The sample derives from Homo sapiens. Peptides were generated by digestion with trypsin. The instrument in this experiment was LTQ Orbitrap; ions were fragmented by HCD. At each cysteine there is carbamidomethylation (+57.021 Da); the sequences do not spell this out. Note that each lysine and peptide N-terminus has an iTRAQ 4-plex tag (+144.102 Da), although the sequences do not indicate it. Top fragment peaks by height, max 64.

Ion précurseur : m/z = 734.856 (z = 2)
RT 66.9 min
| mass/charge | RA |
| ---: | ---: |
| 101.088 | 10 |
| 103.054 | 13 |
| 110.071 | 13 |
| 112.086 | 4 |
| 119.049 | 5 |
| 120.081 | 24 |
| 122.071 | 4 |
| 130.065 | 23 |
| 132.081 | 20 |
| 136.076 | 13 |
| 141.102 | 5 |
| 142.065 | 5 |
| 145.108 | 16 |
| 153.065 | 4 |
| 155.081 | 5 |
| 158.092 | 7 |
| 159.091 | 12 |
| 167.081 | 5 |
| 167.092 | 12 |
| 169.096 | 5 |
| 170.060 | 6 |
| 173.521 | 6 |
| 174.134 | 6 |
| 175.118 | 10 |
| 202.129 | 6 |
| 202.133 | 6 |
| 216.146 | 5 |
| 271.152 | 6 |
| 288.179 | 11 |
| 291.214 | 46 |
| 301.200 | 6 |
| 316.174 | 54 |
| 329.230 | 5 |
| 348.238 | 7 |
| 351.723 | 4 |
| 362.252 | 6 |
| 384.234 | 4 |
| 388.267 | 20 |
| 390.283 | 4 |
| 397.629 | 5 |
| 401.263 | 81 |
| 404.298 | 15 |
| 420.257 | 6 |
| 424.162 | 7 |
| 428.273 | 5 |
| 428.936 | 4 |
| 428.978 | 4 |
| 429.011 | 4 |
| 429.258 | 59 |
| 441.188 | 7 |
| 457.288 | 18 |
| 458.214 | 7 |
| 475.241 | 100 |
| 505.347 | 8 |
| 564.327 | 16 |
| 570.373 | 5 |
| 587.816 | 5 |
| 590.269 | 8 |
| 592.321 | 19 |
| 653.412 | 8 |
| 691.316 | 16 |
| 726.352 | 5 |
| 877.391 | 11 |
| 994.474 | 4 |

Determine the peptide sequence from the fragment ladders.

The precursor has m/z 734.856 and charge 2+, which gives a neutral mass of 1467.697 Da.

y series, read from the C-terminus, beginning at water plus a proton (19.018):
y1 175.118: +156.100 = R
y3 475.241: +300.123 = a gap that may be H + Y, or N + W (this step gives no order)
y4 590.269: +115.028 = D
y5 691.316: +101.047 = T
y6 877.391: +186.075 = W
Remaining mass between the last y ion and MH+: 591.31 = a gap, not read here

b ladder as read from the N-terminus, with a proton (1.007) as the base:
b1 202.129: +201.122 = G with the terminal +144.10
b2 316.174: +114.045 = N
b3 429.258: +113.084 = L/I
b4 592.321: +163.063 = Y
b ion 994.474: +402.153 = a gap, not read here
From the last b ion to the whole peptide (MH+ - H2O): 456.22 = a gap, not read here

Result: GNLYWTD[300.123]R, incomplete where a mass is shown. Read L as L or I.

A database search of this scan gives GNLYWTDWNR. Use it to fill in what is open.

WN accounts for the 300.123 gap (calc. 300.122).
Whole peptide: calculated 1467.702 Da, measured 1467.697.

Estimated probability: 99%
Peaks accounted for: 112.086 is immonium R-NH3, 136.076 is immonium Y, 145.108 is cleaved tag, 158.092 is y(1)-NH3, 159.091 is immonium W, 174.134 is a(1), 175.118 is y(1), 202.129 is b(1), 271.152 is y(2)-H2O, 288.179 is a(2), 316.174 is b(2), 401.263 is a(3), 429.258 is b(3), 458.214 is y(3)-NH3, 475.241 is y(3), 564.327 is a(4), 590.269 is y(4), 592.321 is b(4), 691.316 is y(5), 877.391 is y(6), 994.474 is b(7)